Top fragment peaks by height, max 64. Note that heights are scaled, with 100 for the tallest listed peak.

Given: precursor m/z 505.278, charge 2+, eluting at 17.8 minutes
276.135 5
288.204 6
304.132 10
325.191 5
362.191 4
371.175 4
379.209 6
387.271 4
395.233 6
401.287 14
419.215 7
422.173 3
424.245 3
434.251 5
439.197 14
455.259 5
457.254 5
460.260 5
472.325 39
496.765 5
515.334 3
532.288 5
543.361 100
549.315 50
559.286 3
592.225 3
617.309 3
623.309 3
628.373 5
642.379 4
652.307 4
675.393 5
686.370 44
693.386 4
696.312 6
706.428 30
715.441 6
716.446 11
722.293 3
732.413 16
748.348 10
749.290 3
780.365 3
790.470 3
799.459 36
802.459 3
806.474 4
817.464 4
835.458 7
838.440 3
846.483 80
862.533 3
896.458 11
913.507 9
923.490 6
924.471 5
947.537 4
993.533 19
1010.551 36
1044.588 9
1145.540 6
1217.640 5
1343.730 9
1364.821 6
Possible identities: {"YGT(-18.01)YAALLR": 0.90}
Modifications: dehydration on T3; Elemental formula: C48H72N12O12; Intensity explained: 39%; Bonds covered: 7 of 8; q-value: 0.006; Source protein: PH and SEC7 domain-containing protein 1 (Psd, Q5DTT2); Protein positions: 952-960; Protein's organism: Mus musculus; Neutral mass: 1008.541 Da; Residues the ladder does not order: L8-R9
Labelled peaks: a3 at 276.135 | y2 at 288.204 | b3 at 304.132 | y7^2+ at 395.233 | y3 at 401.287 | y4 at 472.325 | precursor-NH3^2+ at 496.765 | y5 at 543.361 | y6 at 706.428 | y8 at 846.483

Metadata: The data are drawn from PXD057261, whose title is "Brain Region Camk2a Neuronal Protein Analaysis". Species of origin: Mus musculus. Brain tissue sonicated in urea/SDS lysis buffer, lipid and nucleic acid removal, pre-clearing, enrichment of azide-labelled proteins on DBCO agarose beads, digestion, desalting; nanoElute C18 25 cm, 32 min gradient, timsTOF Pro DDA-PASEF. The sample: extract: BONCAT-labelled protein enrichment (DBCO beads). The protease here was trypsin. What were the spectra measured on? timsTOF Pro.